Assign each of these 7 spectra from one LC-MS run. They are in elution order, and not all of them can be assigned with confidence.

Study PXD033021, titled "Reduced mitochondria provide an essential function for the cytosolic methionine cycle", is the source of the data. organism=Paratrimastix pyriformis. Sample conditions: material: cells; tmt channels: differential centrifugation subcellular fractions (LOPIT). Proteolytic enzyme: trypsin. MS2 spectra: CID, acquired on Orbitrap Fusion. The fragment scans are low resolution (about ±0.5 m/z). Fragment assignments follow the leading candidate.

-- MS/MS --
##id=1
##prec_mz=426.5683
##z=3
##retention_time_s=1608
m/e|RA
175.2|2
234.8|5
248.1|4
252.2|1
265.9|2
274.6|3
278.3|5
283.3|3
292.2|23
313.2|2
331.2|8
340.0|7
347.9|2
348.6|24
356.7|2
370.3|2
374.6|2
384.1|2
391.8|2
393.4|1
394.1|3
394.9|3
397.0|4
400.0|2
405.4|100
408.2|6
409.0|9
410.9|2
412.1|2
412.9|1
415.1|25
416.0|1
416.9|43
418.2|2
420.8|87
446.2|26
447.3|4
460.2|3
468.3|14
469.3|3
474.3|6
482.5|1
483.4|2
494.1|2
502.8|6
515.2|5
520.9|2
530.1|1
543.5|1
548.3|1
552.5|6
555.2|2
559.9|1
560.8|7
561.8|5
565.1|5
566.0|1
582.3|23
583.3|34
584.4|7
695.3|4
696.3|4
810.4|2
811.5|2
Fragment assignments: 175.2 is y1 +R; 468.3 is y4 +HGV; 234.8 is y4^2; 582.3 is y5 +N; 695.3 is y6 +I; 416.9 is y7^2 +H; 446.2 is b2 +(tmt)-TD; 583.3 is b3 +H; 405.4 is b5^2 +IN; 502.8 is b7^2 +HG; 552.5 is b8^2 +V; 418.2 is a2; 348.6 is b4^2 or y6^2; 420.8 is precursor-H2O^3; 447.3 is b2 isotope; 469.3 is y4 isotope; 584.4 is b3 isotope
Suggested sequence: (tmt)-TDHINHGVR
Certainty: confident
Calculated mass: 1276.6839 Da
Backbone bonds with an ion: 6 of 8
Observed mass: 1276.683 Da

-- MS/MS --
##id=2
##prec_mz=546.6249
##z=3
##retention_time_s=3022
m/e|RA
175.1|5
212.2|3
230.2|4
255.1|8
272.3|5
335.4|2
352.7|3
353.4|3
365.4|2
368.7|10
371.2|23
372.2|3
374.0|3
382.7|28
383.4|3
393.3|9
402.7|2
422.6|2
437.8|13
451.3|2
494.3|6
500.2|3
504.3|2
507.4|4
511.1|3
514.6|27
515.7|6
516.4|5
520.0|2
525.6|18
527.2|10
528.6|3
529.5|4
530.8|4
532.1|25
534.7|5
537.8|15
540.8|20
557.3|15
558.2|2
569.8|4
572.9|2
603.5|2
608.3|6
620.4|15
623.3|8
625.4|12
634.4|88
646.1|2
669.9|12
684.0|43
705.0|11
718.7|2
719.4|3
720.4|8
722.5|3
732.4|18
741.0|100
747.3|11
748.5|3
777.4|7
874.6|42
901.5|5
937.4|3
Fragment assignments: 175.1 is y1 +R; 272.3 is y2 +P; 371.2 is y3 +V; 500.2 is y4 +E; 557.3 is y5 +G; 720.4 is y6 +Y; 777.4 is y7 +G; 874.6 is y8 +P; 437.8 is y8^2; 572.9 is y10^2 +NR; 393.3 is b1 +(tmt)-Y; 494.3 is b2 +T; 608.3 is b3 +N; 382.7 is b4^2 +R; 569.8 is b8^2; 634.4 is b9^2 +E; 684.0 is b10^2 +V; 732.4 is b11^2 +P; 747.3 is b4-NH3; 625.4 is b9-H2O^2; 540.8 is precursor-H2O^3; 372.2 is y3 isotope; 558.2 is y5 isotope; 748.5 is b4-NH3 isotope
Suggested sequence: (tmt)-YTNRPGYGEVPR
Certainty: confident
Calculated mass: 1636.8524 Da
Backbone bonds with an ion: 11 of 11
Observed mass: 1636.853 Da

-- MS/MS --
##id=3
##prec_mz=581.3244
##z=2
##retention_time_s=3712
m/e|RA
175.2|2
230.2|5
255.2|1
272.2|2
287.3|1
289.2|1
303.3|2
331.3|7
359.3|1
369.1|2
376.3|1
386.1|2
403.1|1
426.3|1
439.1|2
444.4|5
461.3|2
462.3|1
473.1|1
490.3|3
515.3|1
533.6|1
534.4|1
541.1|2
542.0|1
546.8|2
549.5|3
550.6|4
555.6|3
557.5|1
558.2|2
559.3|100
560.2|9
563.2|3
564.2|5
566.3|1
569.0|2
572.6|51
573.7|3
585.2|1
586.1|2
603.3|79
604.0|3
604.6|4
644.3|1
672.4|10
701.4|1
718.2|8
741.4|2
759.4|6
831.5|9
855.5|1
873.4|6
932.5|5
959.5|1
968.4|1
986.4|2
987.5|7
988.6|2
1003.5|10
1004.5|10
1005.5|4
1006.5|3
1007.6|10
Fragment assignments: 175.2 is y1 +R; 490.3 is y4 +SNN; 603.3 is y5 +L; 718.2 is y6 +D; 831.5 is y7 +L; 331.3 is b1 +(tmt)-T; 444.4 is b2 +L; 559.3 is b3 +D; 672.4 is b4 +L; 759.4 is b5 +S; 873.4 is b6 +N; 987.5 is b7 +N; 303.3 is a1; 572.6 is precursor-H2O^2; 560.2 is b3 isotope; 988.6 is b7 isotope
Suggested sequence: (tmt)-TLDLSNNR
Certainty: confident
Calculated mass: 1160.6352 Da
Backbone bonds with an ion: 7 of 7
Observed mass: 1160.634 Da

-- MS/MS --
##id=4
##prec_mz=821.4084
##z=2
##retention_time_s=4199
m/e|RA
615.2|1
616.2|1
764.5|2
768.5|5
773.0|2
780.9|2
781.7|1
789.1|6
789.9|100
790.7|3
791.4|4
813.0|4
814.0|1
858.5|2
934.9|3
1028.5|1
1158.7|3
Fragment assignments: 1028.5 is b8
Suggested sequence: (tmt)-SANIAENVEYM(ox)R
Certainty: tentative
Observed mass: 1640.802 Da

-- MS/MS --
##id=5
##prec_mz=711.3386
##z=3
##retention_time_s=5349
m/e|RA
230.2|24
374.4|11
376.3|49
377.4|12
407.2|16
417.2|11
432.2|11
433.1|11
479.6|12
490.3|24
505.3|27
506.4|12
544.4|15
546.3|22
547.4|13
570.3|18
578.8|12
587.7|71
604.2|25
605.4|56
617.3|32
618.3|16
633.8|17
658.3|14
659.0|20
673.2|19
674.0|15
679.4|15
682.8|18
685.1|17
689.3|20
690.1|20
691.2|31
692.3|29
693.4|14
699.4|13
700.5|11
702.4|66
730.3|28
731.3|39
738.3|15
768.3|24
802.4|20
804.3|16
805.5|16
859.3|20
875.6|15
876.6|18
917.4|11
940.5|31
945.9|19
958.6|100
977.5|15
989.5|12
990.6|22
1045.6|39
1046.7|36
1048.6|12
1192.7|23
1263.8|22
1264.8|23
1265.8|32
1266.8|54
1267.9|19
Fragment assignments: 376.3 is y1 +K(tmt); 490.3 is y2 +N; 605.4 is y3 +D; 768.3 is y4 +Y; 940.5 is y6 +GD; 544.4 is y7^2 +M(ox); 587.7 is y8^2 +S; 730.3 is y11^2 +EGV; 802.4 is b5; 958.6 is b7 +GV; 1045.6 is b8 +S; 1192.7 is b9 +M(ox); 682.8 is b11^2 +GD; 859.3 is y14^2 or b6; 377.4 is y1 isotope
Suggested sequence: (tmt)-WGEAEGVSM(ox)GDYDNK(tmt)
Certainty: confident
Calculated mass: 2130.9934 Da
Backbone bonds with an ion: 9 of 14
Observed mass: 2130.994 Da

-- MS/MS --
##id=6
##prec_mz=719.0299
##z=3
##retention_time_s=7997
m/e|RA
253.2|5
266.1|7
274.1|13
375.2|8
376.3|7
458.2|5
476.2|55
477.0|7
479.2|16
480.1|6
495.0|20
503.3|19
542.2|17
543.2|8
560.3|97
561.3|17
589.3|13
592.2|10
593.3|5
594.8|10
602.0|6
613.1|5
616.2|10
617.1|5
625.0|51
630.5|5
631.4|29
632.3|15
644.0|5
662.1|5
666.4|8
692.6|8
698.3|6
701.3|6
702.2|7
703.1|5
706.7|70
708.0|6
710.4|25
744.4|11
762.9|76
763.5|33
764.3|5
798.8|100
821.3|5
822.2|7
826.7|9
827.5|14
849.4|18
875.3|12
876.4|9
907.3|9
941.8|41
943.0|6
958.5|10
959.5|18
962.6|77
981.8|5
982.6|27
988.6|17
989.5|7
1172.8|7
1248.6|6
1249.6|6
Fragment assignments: 274.1 is y2 +VR; 375.2 is y3 +T; 503.3 is y4 +Q; 560.3 is y5 +G; 631.4 is y6 +A; 744.4 is y7 +I; 907.3 is y8 +Y; 875.3 is b5; 988.6 is b6 +I; 1248.6 is b8 +ME; 625.0 is b8^2; 706.7 is b9^2 +Y; 762.9 is b10^2 +I; 798.8 is b11^2 +A; 826.7 is b12^2 +G; 941.8 is b14^2 +QT; 542.2 is y5-H2O; 561.3 is y5 isotope; 632.3 is y6 isotope; 989.5 is b6 isotope
Suggested sequence: (tmt)-ENC(cam)EIIMEYIAGQTVR
Certainty: confident
Calculated mass: 2154.0652 Da
Backbone bonds with an ion: 9 of 15
Observed mass: 2154.068 Da

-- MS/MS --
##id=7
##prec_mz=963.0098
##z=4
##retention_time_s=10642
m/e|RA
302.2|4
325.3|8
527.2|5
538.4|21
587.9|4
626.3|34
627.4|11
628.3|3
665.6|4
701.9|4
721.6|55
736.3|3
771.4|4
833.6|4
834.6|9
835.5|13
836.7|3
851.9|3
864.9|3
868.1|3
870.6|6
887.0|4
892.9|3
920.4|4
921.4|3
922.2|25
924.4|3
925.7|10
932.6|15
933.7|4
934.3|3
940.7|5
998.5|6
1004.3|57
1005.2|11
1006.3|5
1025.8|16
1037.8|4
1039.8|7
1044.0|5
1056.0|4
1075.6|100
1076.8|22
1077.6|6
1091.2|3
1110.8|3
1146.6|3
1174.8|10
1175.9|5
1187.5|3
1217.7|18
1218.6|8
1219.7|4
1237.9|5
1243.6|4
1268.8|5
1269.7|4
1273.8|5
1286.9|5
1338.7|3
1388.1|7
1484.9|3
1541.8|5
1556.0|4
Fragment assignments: 721.6 is y4; 834.6 is y5 +L; 1075.6 is y8 +PGS; 538.4 is y8^2; 1174.8 is y9 +V; 587.9 is y9^2; 870.6 is y16^2; 1004.3 is y19^2 +PVA; 1039.8 is y20^2 +A; 1110.8 is y22^2 +AA; 302.2 is b2 +(ac)-MQ; 527.2 is b4 +PQ; 626.3 is b5 +V; 998.5 is b8 +PQF; 922.2 is b17^2; 1091.2 is b21^2; 627.4 is b5 isotope; 1076.8 is y8 isotope; 1175.9 is y9 isotope
Suggested sequence: (ac)-MQPQVPQFGAM(ox)PQMAAAPVAAPVAGAVVPGSLPTFK(tmt)
Certainty: tentative
Lower-ranked matches: (ac)-MQPQVPQFGAMPQM(ox)AAAPVAAPVAGAVVPGSLPTFK(tmt) (doubtful)
The fragments leave the site open.
Observed mass: 3848.010 Da